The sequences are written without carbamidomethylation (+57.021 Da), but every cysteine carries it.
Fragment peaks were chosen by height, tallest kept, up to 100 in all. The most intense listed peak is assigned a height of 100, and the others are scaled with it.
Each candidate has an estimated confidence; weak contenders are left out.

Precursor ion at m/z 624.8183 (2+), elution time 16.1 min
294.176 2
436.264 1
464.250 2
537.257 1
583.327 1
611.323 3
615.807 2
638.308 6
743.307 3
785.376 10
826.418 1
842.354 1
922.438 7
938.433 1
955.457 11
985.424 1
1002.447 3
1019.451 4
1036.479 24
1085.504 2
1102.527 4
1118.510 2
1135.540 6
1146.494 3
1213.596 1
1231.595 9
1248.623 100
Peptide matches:
1. LVNHFTNEFK | 0.99
Molecular formula: C58H85N15O16
Calculated mass: 1247.6299 Da
Intensity explained: 90%
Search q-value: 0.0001
From protein: Heat shock protein 70 (PDIGIT_LOCUS3499, A0A9W4XRU6)
Neutral mass: 1247.622 Da
Stretches of unproven order: none
Identified fragments:
mz,ion
294.176,y2
436.264,a4
464.250,b4
537.257,y4
583.327,a5
611.323,b5
615.807,p-H2O²⁺
638.308,y5
785.376,y6
826.418,b7
922.438,y7
938.433,b8-NH3
955.457,b8
1019.451,y8-NH3
1036.479,y8
1085.504,b9-NH3
1102.527,b9
1118.510,y9-NH3
1135.540,y9
1248.623,p

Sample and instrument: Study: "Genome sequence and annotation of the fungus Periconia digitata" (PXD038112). Species sampled: Periconia digitata. Sample details: strain: Y3 (CNCM I-4278); material: mycelium. Proteins were subjected to digestion with trypsin. Mass spectrometer used: timsTOF Pro.